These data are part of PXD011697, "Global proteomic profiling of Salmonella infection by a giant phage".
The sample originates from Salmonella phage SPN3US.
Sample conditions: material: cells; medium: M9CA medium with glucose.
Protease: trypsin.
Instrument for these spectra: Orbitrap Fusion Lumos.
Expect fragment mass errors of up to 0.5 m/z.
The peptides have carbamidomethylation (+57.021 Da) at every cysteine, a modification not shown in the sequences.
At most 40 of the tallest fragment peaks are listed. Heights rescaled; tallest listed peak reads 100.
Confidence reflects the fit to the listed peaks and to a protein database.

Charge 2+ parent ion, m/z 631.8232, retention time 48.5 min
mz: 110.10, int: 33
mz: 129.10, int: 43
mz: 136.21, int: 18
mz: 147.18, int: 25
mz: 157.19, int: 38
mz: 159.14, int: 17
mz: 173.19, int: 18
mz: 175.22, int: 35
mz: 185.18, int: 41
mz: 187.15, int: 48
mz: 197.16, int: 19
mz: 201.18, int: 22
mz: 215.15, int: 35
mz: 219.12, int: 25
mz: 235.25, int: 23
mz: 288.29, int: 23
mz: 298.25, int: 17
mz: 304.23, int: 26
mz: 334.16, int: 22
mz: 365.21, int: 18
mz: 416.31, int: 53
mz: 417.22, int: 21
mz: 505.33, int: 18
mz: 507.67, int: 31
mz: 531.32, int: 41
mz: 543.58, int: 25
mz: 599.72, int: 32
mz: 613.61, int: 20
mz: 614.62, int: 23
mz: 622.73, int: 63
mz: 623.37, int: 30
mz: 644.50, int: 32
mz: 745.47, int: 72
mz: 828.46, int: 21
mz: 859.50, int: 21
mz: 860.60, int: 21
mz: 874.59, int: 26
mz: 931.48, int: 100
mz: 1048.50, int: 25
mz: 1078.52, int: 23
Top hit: LAM[Oxidation]GETIDQIR
Reliability: very high
Mods: oxidation on M3
Formula: C52H91N15O19S
Theoretical neutral mass: 1261.6336 Da
Intensity explained: 46%
Cleavages seen: 9 of 10
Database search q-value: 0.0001
Neutral mass: 1261.632 Da
Order taken from the database: L1-A2
Annotation: [(931.48, "y8+"), (745.47, "y6+"), (622.73, "precursor-H2O++"), (416.31, "y3+"), (185.18, "b2+"), (531.32, "y4+"), (157.19, "a2+"), (175.22, "y1+"), (644.50, "y5+"), (304.23, "a3+"), (874.59, "y7+"), (288.29, "y2+"), (1078.52, "y9+")]